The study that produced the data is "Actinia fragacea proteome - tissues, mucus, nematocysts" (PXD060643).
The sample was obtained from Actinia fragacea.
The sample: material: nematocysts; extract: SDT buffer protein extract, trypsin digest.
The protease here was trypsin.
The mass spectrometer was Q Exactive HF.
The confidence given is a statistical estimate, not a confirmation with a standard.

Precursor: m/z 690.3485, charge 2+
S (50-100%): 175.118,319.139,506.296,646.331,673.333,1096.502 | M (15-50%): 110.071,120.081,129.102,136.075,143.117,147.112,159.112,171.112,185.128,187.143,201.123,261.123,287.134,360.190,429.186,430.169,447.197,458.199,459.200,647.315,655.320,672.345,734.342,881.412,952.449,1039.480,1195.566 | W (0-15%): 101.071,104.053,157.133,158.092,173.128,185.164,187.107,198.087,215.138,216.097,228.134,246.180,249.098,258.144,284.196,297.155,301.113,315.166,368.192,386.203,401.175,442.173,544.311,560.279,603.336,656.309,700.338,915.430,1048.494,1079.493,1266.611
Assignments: 319.14 [y2], 1096.50 [y10], 120.08 [imm F], 171.11 [b2], 734.34 [y6], 110.07 [imm H], 881.41 [y7], 136.08 [imm Y], 143.12 [a2], 430.17 [y3-NH3], 952.45 [y8], 647.32 [y5], 1039.48 [y9], 447.20 [y3], 201.12 [int SI], 429.19 [y3-H2O], 228.13 [int GIG], 1266.61 [y12], 284.20 [b3], 560.28 [y4], 315.17 [int GIGS], 101.07 [imm Q], 258.14 [int IGS], 216.10 [int GSA], 198.09 [int GSA-H2O], 173.13 [int SI-CO]
Sequence: LGIGSAFSSIQHY (very high)
Molecular formula: C63H94N16O19; Intensity explained: 47%; Cleavages seen: 11 of 12; Source protein: Uncharacterized protein LOC116294664 isoform X1 (LOC116294664, A0A6P8HZX9); Precursor neutral mass: 1378.682 Da; Specificity: one end was not made by the enzyme